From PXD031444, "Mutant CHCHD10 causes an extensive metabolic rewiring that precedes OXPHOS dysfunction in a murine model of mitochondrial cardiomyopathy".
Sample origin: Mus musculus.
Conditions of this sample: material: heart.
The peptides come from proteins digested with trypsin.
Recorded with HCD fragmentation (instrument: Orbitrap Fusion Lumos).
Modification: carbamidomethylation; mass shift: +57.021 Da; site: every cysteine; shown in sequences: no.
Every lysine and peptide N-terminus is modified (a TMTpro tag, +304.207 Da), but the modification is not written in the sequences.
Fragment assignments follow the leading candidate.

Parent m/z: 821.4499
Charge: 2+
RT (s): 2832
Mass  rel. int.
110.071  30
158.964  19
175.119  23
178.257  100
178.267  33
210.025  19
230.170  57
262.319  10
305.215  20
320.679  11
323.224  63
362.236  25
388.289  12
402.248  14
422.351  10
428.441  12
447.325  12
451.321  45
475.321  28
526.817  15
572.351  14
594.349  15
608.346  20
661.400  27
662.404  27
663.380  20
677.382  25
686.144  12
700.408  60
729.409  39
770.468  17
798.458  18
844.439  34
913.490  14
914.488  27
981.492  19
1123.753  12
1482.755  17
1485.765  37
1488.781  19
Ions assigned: 110.071 immonium H | 305.215 whole tag | 362.236 b1 | 447.325 a2 | 451.321 y1 | 475.321 b2 | 661.400 b3 | 729.409 y3 | 770.468 a4 | 798.458 b4 | 844.439 y4 | 913.490 b5 | 981.492 y5
Suggested sequence: GIWHN(deam)YDK, 99%
Modifications: deamidation on N5 | Molecular formula: C64[13C]14H114N14[15N]4O20 | Theoretical neutral mass: 1640.8808 Da | Mass error: +2.7 ppm | Matched intensity: 32% | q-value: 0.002 | Observed mass: 1640.885 Da | Order taken from the database: Y6-D7